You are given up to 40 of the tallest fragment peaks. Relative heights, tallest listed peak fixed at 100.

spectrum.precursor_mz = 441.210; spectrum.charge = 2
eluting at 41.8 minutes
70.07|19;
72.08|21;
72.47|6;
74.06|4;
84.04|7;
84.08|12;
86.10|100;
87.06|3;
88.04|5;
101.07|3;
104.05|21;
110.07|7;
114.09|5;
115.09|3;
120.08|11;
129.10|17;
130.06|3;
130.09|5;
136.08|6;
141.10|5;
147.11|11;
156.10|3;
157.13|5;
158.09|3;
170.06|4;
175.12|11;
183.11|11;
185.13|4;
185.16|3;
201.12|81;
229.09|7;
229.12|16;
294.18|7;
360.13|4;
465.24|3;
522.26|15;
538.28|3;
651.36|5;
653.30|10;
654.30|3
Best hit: DLMGGNFK (confidence 0.99)
Molecular formula: C38H60N10O12S; Calculated monoisotopic mass: 880.4113 Da; Matched intensity: 69%; Bond coverage: 5 of 7; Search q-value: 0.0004; From protein: FeS cluster assembly protein (iscA, A0A0K2GJ83)
Fragment ions: immonium K-NH3 84.08, immonium L/I 86.10, immonium N 87.06, a1 88.04, immonium M 104.05, immonium F 120.08, y1-H2O 129.10, y1-NH3 130.09, y1 147.11, a2 201.12, GGN internal 229.09, b2 229.12, y2 294.18, MGGN internal 360.13, y4 465.24, y5 522.26, y6 653.30

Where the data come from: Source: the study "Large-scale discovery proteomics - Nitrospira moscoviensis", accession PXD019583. The sample was taken from Nitrospira moscoviensis. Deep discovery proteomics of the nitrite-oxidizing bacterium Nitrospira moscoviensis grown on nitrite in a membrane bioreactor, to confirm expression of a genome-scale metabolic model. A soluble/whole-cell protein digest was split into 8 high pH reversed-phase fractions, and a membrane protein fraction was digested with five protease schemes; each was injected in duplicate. Recorded for this sample: run type: fraction series; strain: M-1; genome: NZ_CP011801.1; material: cells; medium: NOB mineral salts medium with nitrite; setting: membrane bioreactor, steady state; extract: soluble protein fraction, high pH reversed-phase fractionated; fraction: high pH fraction 4. The peptides come from proteins digested with trypsin. MS used: Q Exactive.